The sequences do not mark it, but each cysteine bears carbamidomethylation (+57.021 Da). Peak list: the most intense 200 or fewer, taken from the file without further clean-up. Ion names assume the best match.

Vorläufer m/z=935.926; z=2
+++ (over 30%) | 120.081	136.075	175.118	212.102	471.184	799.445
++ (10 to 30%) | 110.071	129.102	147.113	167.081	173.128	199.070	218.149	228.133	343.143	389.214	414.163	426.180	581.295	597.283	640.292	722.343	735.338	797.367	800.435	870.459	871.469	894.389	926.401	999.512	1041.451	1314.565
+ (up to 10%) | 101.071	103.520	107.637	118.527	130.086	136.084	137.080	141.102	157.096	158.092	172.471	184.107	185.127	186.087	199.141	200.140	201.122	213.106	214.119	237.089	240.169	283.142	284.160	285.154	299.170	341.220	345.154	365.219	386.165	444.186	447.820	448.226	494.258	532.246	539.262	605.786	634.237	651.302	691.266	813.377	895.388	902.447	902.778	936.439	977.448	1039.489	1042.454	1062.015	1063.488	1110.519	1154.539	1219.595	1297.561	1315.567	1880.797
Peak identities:
ion	m/z
F immonium	120.081
y1-NH3	158.092
y1	175.118
a2	184.107
b2	212.102
b2+i	213.106
b3	343.143
y3	389.214
b4-H2O	426.180
b4	444.186
b5-H2O	539.262
y5	651.302
y6	722.343
b7-NH3	813.377
y8	894.389
y8+i	895.388
b8	977.448
y9	1041.451
y9+i	1042.454
y10	1154.539
y11-NH3	1297.561
y11	1314.565
y11+i	1315.567
Peptide call: PNMTICIFGDAFDVDR
Certainty: very strong
Close rivals: -
Mods: only the fixed ones
Calculated monoisotopic mass: 1869.8390 Da
Explained intensity: 39%
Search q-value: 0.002
Protein: Ribosomal protein (DASC09_042810, A0AAV5QQF4)
Position in protein: 61-76
Order not shown by the fragments: P1-N2, G9-D10, F12-D13, V14-D15

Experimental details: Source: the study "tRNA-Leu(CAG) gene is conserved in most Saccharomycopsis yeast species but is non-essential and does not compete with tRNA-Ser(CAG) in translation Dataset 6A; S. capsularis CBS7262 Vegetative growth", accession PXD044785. Organism: Saccharomycopsis capsularis. Proteolysis: trypsin. Spectra were acquired by HCD fragmentation; the instrument was Q Exactive.